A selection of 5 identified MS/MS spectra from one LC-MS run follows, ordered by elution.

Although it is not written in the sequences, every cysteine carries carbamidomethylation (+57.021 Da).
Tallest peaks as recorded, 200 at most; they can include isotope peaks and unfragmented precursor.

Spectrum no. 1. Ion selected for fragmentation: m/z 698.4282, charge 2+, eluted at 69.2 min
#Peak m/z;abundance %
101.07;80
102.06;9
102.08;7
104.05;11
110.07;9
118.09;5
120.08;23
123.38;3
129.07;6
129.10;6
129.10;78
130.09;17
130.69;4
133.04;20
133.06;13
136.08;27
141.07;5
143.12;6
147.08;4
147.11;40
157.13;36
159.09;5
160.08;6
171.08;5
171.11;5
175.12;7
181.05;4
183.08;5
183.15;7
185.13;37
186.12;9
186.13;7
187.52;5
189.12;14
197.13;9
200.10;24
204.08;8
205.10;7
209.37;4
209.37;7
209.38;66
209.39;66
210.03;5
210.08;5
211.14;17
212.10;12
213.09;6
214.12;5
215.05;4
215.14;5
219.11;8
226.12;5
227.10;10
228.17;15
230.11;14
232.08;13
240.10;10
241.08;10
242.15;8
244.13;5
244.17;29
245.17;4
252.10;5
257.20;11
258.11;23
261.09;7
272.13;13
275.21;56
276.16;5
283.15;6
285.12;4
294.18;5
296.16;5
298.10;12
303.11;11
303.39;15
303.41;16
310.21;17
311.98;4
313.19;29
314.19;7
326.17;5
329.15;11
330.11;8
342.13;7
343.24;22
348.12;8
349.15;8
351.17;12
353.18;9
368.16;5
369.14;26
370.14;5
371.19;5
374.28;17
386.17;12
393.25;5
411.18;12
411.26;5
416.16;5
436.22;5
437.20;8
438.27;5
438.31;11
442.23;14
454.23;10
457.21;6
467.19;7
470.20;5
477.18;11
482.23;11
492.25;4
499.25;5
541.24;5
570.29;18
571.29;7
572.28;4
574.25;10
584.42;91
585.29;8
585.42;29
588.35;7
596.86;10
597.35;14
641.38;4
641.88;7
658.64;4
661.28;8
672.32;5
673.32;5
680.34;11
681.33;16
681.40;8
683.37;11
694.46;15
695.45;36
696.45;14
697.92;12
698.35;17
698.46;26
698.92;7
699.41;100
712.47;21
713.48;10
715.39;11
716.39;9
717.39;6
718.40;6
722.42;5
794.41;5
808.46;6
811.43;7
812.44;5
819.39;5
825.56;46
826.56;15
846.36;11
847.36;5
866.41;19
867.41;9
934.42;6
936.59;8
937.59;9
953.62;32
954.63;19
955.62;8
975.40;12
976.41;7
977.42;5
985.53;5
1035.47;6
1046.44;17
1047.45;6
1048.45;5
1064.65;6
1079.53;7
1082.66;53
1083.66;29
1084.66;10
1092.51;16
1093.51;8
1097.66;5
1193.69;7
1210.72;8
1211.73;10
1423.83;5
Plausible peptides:
  LAQEQIQPLVKK at M+1 (confident)
PTMs: none
Share of listed intensity explained: 44%
Assigned peaks: 147.11 y1+; 275.21 y2+; 374.28 y3+; 584.42 y5+; 712.47 y6+; 825.56 y7+; 953.62 y8+; 1082.66 y9+; 1210.72 y10+; 641.38 y11++; 185.13 b2+; 313.19 b3+; 442.23 b4+; 570.29 b5+; 683.37 b6+; 811.43 b7+; 129.10 y1-H2O+; 130.09 y1-NH3+; 257.20 y2-H2O+; 695.45 y6-NH3+; 936.59 y8-NH3+; 1064.65 y9-H2O+; 1193.69 y10-NH3+; 596.86 y10-H2O++; 597.35 y10-NH3++; 296.16 b3-NH3+; 794.41 b7-NH3+; 157.13 a2+; 697.92 precursor++; 310.21 internal-PLV; 329.15 internal-AQE; 353.18 internal-EQI-H2O; 368.16 internal-QEQ-H2O; 371.19 internal-EQI; 386.17 internal-QEQ; 438.27 internal-QPLV; 438.31 internal-PLVK; 457.21 internal-AQEQ; 499.25 internal-QEQI; 101.07 imm. Q; 102.06 imm. E; 102.08 imm. Q iso1; 186.13 b2+ iso1; 314.19 b3+ iso1; 571.29 b5+ iso1; 585.42 y5+ iso1; 641.88 y11++ iso1; 696.45 y6-NH3+ iso1; 713.48 y6+ iso1; 812.44 b7+ iso1; 826.56 y7+ iso1; 937.59 y8-NH3+ iso1; 954.63 y8+ iso1; 1083.66 y9+ iso1; 1084.66 y9+ iso2; 1211.73 y10+ iso1

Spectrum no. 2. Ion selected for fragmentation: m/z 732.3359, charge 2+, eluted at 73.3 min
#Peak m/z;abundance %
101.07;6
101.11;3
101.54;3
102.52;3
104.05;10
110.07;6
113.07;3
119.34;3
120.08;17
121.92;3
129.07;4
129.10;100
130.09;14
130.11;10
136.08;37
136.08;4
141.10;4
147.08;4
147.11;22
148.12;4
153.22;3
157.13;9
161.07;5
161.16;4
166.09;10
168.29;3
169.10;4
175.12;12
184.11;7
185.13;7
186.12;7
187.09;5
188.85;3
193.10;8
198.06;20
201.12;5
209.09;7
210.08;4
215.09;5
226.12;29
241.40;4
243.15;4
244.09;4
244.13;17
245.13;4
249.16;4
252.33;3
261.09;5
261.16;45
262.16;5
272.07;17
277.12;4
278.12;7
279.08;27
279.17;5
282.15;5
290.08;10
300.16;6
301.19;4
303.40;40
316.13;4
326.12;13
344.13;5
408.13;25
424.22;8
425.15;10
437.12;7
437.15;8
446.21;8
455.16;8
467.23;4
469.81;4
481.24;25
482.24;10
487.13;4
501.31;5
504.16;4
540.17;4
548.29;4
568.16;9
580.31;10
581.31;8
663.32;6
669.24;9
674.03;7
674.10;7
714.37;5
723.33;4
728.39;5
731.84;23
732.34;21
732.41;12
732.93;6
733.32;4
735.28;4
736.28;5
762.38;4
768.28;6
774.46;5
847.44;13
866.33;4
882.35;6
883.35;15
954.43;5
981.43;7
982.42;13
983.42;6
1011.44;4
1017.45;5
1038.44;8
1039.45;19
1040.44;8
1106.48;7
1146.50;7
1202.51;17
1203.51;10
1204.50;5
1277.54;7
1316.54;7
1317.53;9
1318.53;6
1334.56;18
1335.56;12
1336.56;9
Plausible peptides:
  KGMECEFVGYNK at M+2 (confident)
PTMs: only the fixed ones
Share of listed intensity explained: 42%
Assigned peaks: 147.11 y1+; 261.16 y2+; 424.22 y3+; 481.24 y4+; 580.31 y5+; 186.12 b2+; 446.21 b4+; 735.28 b6+; 882.35 b7+; 981.43 b8+; 1038.44 b9+; 129.10 y1-H2O+; 130.09 y1-NH3+; 243.15 y2-H2O+; 244.13 y2-NH3+; 1316.54 y11-NH3+; 169.10 b2-NH3+; 101.11 a1+; 437.15 internal-CEF; 104.05 imm. M; 120.08 imm. F; 136.08 imm. Y; 130.11 y1-H2O+ iso1; 148.12 y1+ iso1; 245.13 y2-NH3+ iso1; 262.16 y2+ iso1; 482.24 y4+ iso1; 581.31 y5+ iso1; 736.28 b6+ iso1; 883.35 b7+ iso1; 982.42 b8+ iso1; 983.42 b8+ iso2; 1039.45 b9+ iso1; 1040.44 b9+ iso2; 1317.53 y11-NH3+ iso1; 1318.53 y11-NH3+ iso2

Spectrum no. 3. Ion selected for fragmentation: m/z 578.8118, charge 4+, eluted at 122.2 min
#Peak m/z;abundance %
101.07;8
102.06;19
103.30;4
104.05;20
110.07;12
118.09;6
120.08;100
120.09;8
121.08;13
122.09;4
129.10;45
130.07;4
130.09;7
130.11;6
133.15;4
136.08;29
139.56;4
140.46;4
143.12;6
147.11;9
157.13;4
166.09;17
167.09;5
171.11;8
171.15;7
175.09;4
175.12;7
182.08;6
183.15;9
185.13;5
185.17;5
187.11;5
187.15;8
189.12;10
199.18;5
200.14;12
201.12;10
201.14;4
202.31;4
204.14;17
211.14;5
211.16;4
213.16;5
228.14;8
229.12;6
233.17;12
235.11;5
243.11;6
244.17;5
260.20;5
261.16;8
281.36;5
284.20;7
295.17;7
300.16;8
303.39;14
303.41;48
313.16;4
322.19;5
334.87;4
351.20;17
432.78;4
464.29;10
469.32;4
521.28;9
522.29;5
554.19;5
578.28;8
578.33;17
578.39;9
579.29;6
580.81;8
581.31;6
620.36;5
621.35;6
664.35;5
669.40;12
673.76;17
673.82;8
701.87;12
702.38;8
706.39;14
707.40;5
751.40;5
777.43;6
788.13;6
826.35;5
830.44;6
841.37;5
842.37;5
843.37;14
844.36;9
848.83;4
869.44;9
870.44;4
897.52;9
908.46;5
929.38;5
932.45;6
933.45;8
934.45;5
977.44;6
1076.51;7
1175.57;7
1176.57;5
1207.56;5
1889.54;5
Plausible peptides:
  KVVVGNYREDIEMANQLFGK at M+2 (probable)
PTMs: none
Share of listed intensity explained: 39%
Assigned peaks: 147.11 y1+; 204.14 y2+; 351.20 y3+; 464.29 y4+; 706.39 y6+; 777.43 y7+; 580.81 b10++; 701.87 b12++; 129.10 y1-H2O+; 130.09 y1-NH3+; 187.11 y2-NH3+; 211.14 b2-NH3+; 233.17 b5-H2O++; 101.07 imm. Q; 102.06 imm. E; 104.05 imm. M; 120.08 imm. F; 136.08 imm. Y; 121.08 imm. F iso1; 130.11 y1-H2O+ iso1; 581.31 b10++ iso1; 702.38 b12++ iso1; 707.40 y6+ iso1

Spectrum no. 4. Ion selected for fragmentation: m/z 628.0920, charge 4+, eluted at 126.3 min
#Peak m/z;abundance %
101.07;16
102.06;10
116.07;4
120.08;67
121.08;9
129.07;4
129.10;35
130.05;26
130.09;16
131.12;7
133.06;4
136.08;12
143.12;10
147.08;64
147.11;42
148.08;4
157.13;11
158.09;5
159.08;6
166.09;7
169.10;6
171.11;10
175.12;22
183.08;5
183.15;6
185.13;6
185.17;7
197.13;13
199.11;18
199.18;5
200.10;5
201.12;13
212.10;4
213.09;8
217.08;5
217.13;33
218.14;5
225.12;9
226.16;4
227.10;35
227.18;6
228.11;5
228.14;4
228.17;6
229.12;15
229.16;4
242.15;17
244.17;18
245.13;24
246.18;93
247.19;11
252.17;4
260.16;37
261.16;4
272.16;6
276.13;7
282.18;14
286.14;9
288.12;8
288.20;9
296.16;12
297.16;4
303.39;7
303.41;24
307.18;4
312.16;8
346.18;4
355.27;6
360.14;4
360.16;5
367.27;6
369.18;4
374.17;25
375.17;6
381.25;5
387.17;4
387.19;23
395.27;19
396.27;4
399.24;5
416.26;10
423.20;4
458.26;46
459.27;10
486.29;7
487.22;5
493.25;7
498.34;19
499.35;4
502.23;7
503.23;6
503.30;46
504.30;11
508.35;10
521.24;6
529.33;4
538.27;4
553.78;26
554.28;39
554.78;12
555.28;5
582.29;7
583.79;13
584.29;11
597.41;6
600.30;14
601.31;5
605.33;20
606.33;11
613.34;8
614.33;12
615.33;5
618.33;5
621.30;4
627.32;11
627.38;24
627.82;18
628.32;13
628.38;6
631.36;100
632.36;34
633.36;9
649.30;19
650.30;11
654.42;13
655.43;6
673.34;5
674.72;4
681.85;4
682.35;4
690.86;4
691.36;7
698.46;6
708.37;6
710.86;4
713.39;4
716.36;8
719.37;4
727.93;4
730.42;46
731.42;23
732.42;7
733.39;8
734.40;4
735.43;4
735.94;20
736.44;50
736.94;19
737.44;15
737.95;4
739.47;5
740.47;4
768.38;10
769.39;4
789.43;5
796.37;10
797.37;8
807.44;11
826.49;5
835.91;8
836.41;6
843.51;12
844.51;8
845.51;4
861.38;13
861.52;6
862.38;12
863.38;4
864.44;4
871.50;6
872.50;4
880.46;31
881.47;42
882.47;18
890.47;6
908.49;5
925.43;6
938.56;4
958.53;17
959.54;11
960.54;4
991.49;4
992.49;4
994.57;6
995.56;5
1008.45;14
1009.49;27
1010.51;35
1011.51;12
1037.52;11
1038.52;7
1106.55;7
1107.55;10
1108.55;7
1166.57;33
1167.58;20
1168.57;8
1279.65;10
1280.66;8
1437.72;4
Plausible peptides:
  LQVEHTVTEEITGIDLVQSQIR at M+1 (confident)
PTMs: none
Share of listed intensity explained: 27%
Assigned peaks: 175.12 y1+; 288.20 y2+; 416.26 y3+; 503.30 y4+; 631.36 y5+; 730.42 y6+; 843.51 y7+; 958.53 y8+; 242.15 b2+; 708.37 b6+; 807.44 b7+; 908.49 b8+; 1037.52 b9+; 1166.57 b10+; 583.79 b10++; 1279.65 b11+; 690.86 b12++; 1437.72 b13+; 719.37 b13++; 158.09 y1-NH3+; 399.24 y3-NH3+; 613.34 y5-H2O+; 614.33 y5-NH3+; 307.18 y5-H2O++; 713.39 y6-NH3+; 225.12 b2-NH3+; 346.18 b6-NH3++; 789.43 b7-H2O+; 890.47 b8-H2O+; 681.85 b12-H2O++; 272.16 internal-ITG; 286.14 internal-GID; 387.19 internal-TGID; 101.07 imm. Q; 102.06 imm. E; 504.30 y4+ iso1; 584.29 b10++ iso1; 615.33 y5-NH3+ iso1; 632.36 y5+ iso1; 633.36 y5+ iso2; 682.35 b12-H2O++ iso1; 691.36 b12++ iso1; 731.42 y6+ iso1; 732.42 y6+ iso2; 844.51 y7+ iso1; 845.51 y7+ iso2; 959.54 y8+ iso1; 960.54 y8+ iso2; 1038.52 b9+ iso1; 1167.58 b10+ iso1; 1168.57 b10+ iso2; 1280.66 b11+ iso1

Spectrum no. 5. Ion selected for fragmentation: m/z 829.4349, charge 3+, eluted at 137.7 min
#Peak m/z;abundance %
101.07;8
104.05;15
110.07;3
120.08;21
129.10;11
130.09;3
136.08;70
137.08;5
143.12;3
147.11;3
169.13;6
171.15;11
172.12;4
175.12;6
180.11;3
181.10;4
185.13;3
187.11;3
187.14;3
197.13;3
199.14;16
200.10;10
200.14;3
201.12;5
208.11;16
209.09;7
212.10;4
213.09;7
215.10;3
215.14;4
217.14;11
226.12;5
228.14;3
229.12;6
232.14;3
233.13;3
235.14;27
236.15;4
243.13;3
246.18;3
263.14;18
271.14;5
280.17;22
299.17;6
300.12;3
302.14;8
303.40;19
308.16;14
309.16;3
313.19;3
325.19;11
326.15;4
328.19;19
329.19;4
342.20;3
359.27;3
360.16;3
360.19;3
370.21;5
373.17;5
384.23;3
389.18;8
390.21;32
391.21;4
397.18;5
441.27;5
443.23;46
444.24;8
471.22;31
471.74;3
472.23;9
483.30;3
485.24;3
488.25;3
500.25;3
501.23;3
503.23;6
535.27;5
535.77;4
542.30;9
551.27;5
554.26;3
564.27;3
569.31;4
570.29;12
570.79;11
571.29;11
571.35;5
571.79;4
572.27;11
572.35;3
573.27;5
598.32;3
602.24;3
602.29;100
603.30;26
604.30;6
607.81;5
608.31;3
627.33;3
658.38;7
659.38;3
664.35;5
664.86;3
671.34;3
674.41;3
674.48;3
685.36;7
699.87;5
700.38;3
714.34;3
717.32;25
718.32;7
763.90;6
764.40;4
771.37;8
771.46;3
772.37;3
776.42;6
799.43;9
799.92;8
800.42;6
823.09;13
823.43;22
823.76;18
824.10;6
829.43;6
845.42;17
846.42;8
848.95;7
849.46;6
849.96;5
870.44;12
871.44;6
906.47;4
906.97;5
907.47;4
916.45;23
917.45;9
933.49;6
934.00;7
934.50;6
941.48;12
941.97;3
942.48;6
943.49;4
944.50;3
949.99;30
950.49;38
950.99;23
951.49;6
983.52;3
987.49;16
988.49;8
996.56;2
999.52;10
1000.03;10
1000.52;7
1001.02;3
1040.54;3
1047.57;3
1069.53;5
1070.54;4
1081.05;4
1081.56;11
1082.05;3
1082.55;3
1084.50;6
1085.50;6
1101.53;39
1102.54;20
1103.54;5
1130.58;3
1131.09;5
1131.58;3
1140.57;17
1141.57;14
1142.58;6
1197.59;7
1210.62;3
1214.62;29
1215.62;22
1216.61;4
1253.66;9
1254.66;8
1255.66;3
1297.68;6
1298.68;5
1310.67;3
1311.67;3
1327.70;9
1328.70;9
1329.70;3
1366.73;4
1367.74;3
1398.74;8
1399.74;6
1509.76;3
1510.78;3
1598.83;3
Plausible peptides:
  QPVYVSDVAQAIINAAKDPDSAGR at M+1 (confident)
PTMs: none
Share of listed intensity explained: 72%
Assigned peaks: 175.12 y1+; 232.14 y2+; 390.21 y4+; 602.29 y6+; 717.32 y7+; 845.42 y8+; 916.45 y9+; 987.49 y10+; 1101.53 y11+; 551.27 y11++; 1214.62 y12+; 607.81 y12++; 1327.70 y13+; 664.35 y13++; 1398.74 y14+; 699.87 y14++; 763.90 y15++; 799.43 y16++; 848.95 y17++; 906.47 y18++; 949.99 y19++; 999.52 y20++; 1081.05 y21++; 1130.58 y22++; 226.12 b2+; 325.19 b3+; 488.25 b4+; 1084.50 y11-NH3+; 1197.59 y12-NH3+; 1310.67 y13-NH3+; 1509.76 y15-NH3+; 208.11 b2-H2O+; 209.09 b2-NH3+; 308.16 b3-NH3+; 471.22 b4-NH3+; 569.31 b5-H2O+; 570.29 b5-NH3+; 771.37 b7-H2O+; 870.44 b8-H2O+; 941.48 b9-H2O+; 1069.53 b10-H2O+; 1140.57 b11-H2O+; 1253.66 b12-H2O+; 1366.73 b13-H2O+; 933.49 b18-H2O++; 101.07 a1+; 823.09 precursor-H2O+++; 823.43 precursor-NH3+++; 169.13 internal-PV-CO; 185.13 internal-AI; 187.11 internal-VS; 197.13 internal-PV; 200.10 internal-AQ; 200.14 internal-AK; 213.09 internal-DP; 215.10 internal-DV; 228.14 internal-IN; 235.14 internal-VY-CO; 263.14 internal-VY; 271.14 internal-AQA; 299.17 internal-VAQ; 300.12 internal-PDS; 302.14 internal-VSD; 313.19 internal-QAI; 360.19 internal-PVY; 370.21 internal-VAQA; 373.17 internal-SDVA; 384.23 internal-AQAI; 136.08 imm. Y; 137.08 imm. Y iso1; 236.15 internal-VY-CO iso1; 309.16 b3-NH3+ iso1; 391.21 y4+ iso1; 472.23 b4-NH3+ iso1; 603.30 y6+ iso1; 604.30 y6+ iso2; 608.31 y12++ iso1; 664.86 y13++ iso1; 700.38 y14++ iso1; 718.32 y7+ iso1; 764.40 y15++ iso1; 772.37 b7-H2O+ iso1; 823.76 precursor-NH3+++ iso1; 824.10 precursor-NH3+++ iso2; 846.42 y8+ iso1; 849.46 y17++ iso1; 849.96 y17++ iso2; 871.44 b8-H2O+ iso1; 906.97 y18++ iso1; 907.47 y18++ iso2; 917.45 y9+ iso1; 934.00 b18-H2O++ iso1; 934.50 b18-H2O++ iso2; 942.48 b9-H2O+ iso1; 943.49 b9-H2O+ iso2; 944.50 b9-H2O+ iso3; 950.49 y19++ iso1; 950.99 y19++ iso2; 951.49 y19++ iso3; 988.49 y10+ iso1; 1000.03 y20++ iso1; 1000.52 y20++ iso2; 1001.02 y20++ iso3; 1070.54 b10-H2O+ iso1; 1081.56 y21++ iso1; 1082.05 y21++ iso2; 1082.55 y21++ iso3; 1102.54 y11+ iso1; 1103.54 y11+ iso2; 1131.09 y22++ iso1; 1131.58 y22++ iso2; 1141.57 b11-H2O+ iso1; 1142.58 b11-H2O+ iso2; 1215.62 y12+ iso1; 1254.66 b12-H2O+ iso1; 1255.66 b12-H2O+ iso2; 1311.67 y13-NH3+ iso1; 1328.70 y13+ iso1; 1329.70 y13+ iso2; 1367.74 b13-H2O+ iso1; 1399.74 y14+ iso1; 1510.78 y15-NH3+ iso1

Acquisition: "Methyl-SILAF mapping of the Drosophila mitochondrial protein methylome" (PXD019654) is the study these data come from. Taxonomy: Drosophila melanogaster. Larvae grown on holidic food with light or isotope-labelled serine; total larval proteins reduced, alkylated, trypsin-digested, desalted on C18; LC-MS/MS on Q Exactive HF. The digest was prepared with trypsin. Precursors were fragmented using HCD.